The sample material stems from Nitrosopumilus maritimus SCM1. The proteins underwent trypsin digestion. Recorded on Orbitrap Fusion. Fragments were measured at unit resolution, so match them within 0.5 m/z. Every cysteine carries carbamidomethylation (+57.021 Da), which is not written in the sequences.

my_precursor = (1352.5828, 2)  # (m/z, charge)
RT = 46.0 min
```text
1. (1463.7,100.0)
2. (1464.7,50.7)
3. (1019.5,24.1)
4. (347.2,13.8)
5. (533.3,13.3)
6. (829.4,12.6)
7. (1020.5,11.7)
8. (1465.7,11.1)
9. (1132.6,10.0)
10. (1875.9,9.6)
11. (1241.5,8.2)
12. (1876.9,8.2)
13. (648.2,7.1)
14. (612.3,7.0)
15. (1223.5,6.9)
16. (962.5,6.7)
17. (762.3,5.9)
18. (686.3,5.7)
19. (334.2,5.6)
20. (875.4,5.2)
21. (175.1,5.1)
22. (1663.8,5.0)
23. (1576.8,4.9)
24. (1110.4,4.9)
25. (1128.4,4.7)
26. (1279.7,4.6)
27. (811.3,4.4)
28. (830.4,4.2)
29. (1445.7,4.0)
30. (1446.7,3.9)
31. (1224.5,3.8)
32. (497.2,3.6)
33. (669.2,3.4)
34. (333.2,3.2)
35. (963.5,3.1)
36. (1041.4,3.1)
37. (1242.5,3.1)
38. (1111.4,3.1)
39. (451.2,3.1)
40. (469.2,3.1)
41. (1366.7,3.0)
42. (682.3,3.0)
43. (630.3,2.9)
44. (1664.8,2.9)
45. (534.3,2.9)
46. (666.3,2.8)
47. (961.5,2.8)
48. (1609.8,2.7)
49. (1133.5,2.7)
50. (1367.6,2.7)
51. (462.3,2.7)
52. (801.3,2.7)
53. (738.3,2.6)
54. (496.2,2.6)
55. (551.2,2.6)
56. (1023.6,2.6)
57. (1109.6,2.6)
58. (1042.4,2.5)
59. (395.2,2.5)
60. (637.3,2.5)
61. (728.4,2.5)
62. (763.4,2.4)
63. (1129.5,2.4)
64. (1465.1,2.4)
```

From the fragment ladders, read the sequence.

Taking the precursor at m/z 1352.5828 with its charge of 2+, we get a neutral mass of 2703.151 Da.

The y ladder begins at 19.018 (water plus a proton) and is read from the C-terminus:
y1 175.1: +156.1 = R
y3 347.2: +172.1 = perhaps A + T, or D + G (order unknown)
y4 462.3: +115.1 = D
y5 533.3: +71.0 = A
y6 648.2: +114.9 = D
y7 762.3: +114.1 = N
y8 875.4: +113.1 = L/I
y9 962.5: +87.1 = S
y10 1019.5: +57.0 = G
y11 1132.6: +113.1 = L/I
y12 1279.7: +147.1 = F
y13 1366.7: +87.0 = S
y14 1463.7: +97.0 = P
y15 1576.8: +113.1 = L/I
y16 1663.8: +87.0 = S
y18 1875.9: +212.1 = perhaps D + P, or L/I + V (order unknown)
What is left from the last y ion to MH+: 828.3 = residues not identified by this step

b-ion ladder, read starting at the N-terminus, from a single proton (1.007):
b ion 334.2: +333.2 = perhaps F + W, or M(+15.99) + W (order unknown)
b ion 497.2: +163.0 = Y
b ion 612.3: +115.1 = D
b ion 669.2: +56.9 = G
b ion 829.4: +160.2 = C(+57.02)
b ion 1041.4: +212.0 = perhaps D + P, or L/I + V (order unknown)
b ion 1128.4: +87.0 = S
b ion 1241.5: +113.1 = L/I

Sequence with mass gaps: [333.2 Da]YDGC[212.0 Da]SLPSFLGSLNDAD[172.1 Da]R. I and L are not distinguished.

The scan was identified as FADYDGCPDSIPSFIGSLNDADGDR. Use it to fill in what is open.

FAD weighs 333.132, for the gap of 333.2.
PD weighs 212.080, for the gap of 212.0.
GD weighs 172.048, for the gap of 172.1.
Peptide mass: 2703.139 Da (calculated).

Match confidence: 99%
Fragment ions:
mz,ion
175.1,y1
334.2,b3
347.2,y3
462.3,y4
469.2,a4
497.2,b4
533.3,y5
534.3,y5 iso1
612.3,b5
630.3,y6-H2O
648.2,y6
669.2,b6
762.3,y7
763.4,y7 iso1
801.3,a7
811.3,b7-H2O
829.4,b7
830.4,b7 iso1
875.4,y8
962.5,y9
963.5,y9 iso1
1019.5,y10
1020.5,y10 iso1
1041.4,b9
1042.4,b9 iso1
1110.4,b10-H2O
1128.4,b10
1129.5,b10 iso1
1132.6,y11
1133.5,y11 iso1
1223.5,b11-H2O
1241.5,b11
1242.5,b11 iso1
1279.7,y12
1366.7,y13
1367.6,y13 iso1
1445.7,y14-H2O
1463.7,y14
1464.7,y14 iso1
1576.8,y15
1663.8,y16
1664.8,y16 iso1
1875.9,y18
1876.9,y18 iso1